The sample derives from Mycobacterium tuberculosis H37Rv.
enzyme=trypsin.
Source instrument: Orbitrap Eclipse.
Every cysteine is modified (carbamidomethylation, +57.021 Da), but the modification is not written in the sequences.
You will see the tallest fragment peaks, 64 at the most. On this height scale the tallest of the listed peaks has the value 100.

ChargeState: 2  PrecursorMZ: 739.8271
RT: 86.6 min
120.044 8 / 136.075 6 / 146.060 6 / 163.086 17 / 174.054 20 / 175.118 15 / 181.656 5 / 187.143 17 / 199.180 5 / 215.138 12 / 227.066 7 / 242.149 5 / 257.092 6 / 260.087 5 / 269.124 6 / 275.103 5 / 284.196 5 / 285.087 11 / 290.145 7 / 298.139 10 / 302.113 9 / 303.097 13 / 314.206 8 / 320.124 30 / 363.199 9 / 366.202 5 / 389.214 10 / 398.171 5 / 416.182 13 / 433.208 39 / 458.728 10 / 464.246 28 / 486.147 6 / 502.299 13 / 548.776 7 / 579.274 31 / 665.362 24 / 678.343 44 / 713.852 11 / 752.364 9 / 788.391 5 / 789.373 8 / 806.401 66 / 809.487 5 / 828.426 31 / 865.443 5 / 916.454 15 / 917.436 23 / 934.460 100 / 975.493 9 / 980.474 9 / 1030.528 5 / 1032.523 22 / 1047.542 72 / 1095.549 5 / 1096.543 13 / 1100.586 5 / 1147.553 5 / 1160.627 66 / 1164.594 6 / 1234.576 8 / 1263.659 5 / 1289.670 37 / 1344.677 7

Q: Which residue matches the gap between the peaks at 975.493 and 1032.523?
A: The match is glycine (G): gap 57.030, residue mass 57.021.

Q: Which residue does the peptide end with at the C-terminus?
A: That is arginine (R).

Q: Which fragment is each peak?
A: {"y(1)": 175.118, "y(2)": 290.145, "y(3)": 389.214, "y(4)": 502.299, "y(5)": 665.362, "y(6)": 828.426, "y(7)": 975.493, "y(8)": 1032.523, "y(9)": 1147.553, "y(10)": 1234.576, "b(2)-H2O": 227.066, "b(5)-H2O": 486.147, "imm Y": 136.075}

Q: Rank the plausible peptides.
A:
1) EDSDGFYYIVDR: 0.99
Likely also present: TIVALDLGSM[Oxidation]VAGSK (2+, m/z 739.40): b(2) 215.138, b(3) 314.206, y(8) 752.364, y(9) 865.443, y(10) 980.474, y(12) 1164.594, y(13) 1263.659